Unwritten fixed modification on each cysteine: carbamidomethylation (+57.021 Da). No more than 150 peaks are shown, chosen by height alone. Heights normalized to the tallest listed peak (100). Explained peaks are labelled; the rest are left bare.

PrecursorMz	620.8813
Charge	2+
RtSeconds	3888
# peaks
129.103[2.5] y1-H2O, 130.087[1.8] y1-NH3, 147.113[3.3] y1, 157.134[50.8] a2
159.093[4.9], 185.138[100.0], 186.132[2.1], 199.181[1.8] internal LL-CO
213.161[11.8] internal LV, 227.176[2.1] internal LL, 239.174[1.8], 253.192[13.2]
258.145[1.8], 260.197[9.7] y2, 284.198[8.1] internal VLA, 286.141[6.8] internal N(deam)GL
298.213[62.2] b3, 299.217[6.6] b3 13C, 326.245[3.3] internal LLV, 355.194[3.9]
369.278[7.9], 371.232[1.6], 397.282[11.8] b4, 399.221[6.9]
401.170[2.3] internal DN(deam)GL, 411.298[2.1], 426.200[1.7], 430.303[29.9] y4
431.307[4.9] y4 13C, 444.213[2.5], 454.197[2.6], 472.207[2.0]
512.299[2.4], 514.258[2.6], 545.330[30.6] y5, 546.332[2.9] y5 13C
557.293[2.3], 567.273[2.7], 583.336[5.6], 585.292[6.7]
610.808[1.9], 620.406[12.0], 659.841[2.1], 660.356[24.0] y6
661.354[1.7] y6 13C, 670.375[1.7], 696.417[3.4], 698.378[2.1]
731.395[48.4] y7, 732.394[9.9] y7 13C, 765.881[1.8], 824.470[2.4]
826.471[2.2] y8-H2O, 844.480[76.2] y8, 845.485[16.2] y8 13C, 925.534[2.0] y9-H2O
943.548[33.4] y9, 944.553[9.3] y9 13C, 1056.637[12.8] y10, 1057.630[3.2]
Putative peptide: ALLVLADN(deam)GLIK - 0.99
Calculated mass: 1239.7438 Da
Precursor error: +3.4 ppm
Backbone bonds with an ion: 9 of 11
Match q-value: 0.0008
Measured neutral mass: 1239.748 Da

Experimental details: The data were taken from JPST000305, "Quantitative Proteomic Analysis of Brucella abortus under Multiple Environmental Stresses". The sample was obtained from Brucella abortus. Recorded for this sample: strain: 104-M; material: cells. Digest: trypsin. MS/MS acquired on Q Exactive.